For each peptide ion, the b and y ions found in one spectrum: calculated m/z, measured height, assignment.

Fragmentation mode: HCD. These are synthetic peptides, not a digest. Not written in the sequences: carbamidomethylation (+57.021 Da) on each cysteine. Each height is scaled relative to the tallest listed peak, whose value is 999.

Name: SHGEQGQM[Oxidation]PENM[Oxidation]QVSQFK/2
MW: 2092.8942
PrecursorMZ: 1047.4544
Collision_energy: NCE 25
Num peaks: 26
225.0982 290 b2
282.1197 60 b3
294.1812 180 y2
411.1623 240 b4
422.2398 80 y3
509.2718 490 y4
539.2208 310 b5
596.2423 60 b6
608.3402 80 y5
724.3009 330 b7
871.3363 729 b8
883.4342 90 y7
900.8674 80 b16++
935.4089 729 y16++
974.4016 270 b17++
997.4772 170 y8
1003.9384 70 y17++
1097.4316 210 b10
1211.4746 50 b11
1223.5725 999 y10
1358.5100 50 b12
1370.6079 190 y11
1555.6880 200 y13
1585.6370 300 b14
1683.7465 50 y14
1869.8105 150 y16

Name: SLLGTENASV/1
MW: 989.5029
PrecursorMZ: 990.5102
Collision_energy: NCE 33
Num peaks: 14
118.0863 20 y1
201.1234 999 b2
205.1183 230 y2
276.1554 60 y3
314.2074 340 b3
371.2289 200 b4
390.1983 80 y4
472.2766 200 b5
519.2409 40 y5
601.3192 180 b6
677.3101 30 y7
715.3621 140 b7
786.3992 410 b8
790.3941 110 y8

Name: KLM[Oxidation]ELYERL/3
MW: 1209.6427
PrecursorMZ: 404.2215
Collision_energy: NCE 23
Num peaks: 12
132.1019 90 y1
242.1863 20 b2
259.6358 40 b4++
288.2030 60 y2
290.6581 90 y4++
347.2001 20 y5++
389.2217 50 b3
417.2456 370 y3
518.2643 609 b4
580.3090 999 y4
631.3484 210 b5
693.3930 90 y5

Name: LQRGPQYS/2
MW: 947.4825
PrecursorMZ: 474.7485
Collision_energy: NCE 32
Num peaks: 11
106.0499 110 y1
242.1499 40 b2
269.1132 280 y2
340.6956 90 b6++
398.2510 100 b3
455.2725 90 b4
552.3253 60 b5
680.3839 999 b6
707.3471 210 y6
835.4057 190 y7
843.4471 80 b7

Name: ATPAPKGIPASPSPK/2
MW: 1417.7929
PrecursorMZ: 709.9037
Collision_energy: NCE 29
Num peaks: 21
173.0921 50 b2
244.1656 190 y2
270.1448 50 b3
341.1819 80 b4
428.2504 80 y4
491.2900 20 y10++
515.2824 20 y5
539.8164 450 y11++
575.3350 60 y12++
623.8613 999 y13++
674.3852 80 y14++
683.3723 280 y7
736.4352 60 b8
796.4564 20 y8
853.4778 150 y9
981.5728 30 y10
991.5571 40 b11
1078.6255 380 y11
1149.6626 40 y12
1175.6418 40 b13
1246.7155 70 y13

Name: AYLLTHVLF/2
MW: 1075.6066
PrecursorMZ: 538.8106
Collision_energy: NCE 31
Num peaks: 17
166.0863 490 y1
235.1077 999 b2
279.1703 90 y2
348.1918 230 b3
399.7291 20 b7++
421.7604 40 y7++
461.2758 20 b4
503.2920 20 y8++
515.2977 140 y4
562.3235 20 b5
616.3453 270 y5
699.3824 170 b6
729.4294 320 y6
798.4509 450 b7
842.5134 509 y7
911.5349 170 b8
1005.5768 30 y8

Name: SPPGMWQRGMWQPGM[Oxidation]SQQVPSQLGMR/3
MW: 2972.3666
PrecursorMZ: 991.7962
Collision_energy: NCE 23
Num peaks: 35
175.1190 81 y1
185.0921 186 b2
282.1448 23 b3
339.1663 35 b4
363.1809 81 y3
394.7078 35 y7++
470.2068 46 b5
476.2650 58 y4
656.2861 35 b6
691.3556 23 y6
721.8265 163 b12++
766.3714 534 y14++
770.3528 23 b13++
788.4083 999 y7
830.4007 46 y15++
872.3813 81 b15++
887.4767 232 y8
915.8973 23 b16++
940.4458 35 b8
979.9266 35 b17++
1015.5353 209 y9
1043.9558 46 b18++
1093.4901 116 b19++
1095.5219 58 y19++
1128.5077 58 b10
1143.5939 81 y10
1159.5511 35 y20++
1230.6260 128 y11
1314.5870 105 b11
1377.6614 23 y12
1395.1482 128 y24++
1434.6827 23 y13
1442.6456 337 b12
1443.6746 372 y25++
1531.7356 128 y14

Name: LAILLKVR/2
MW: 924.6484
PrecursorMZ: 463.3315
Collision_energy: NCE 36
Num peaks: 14
175.1190 210 y1
185.1284 390 b2
258.1868 30 y4++
274.1874 90 y2
298.2125 190 b3
314.7289 140 y5++
371.2709 100 y6++
402.2823 300 y3
406.7895 70 y7++
411.2966 30 b4
515.3664 789 y4
628.4504 999 y5
741.5345 490 y6
812.5717 300 y7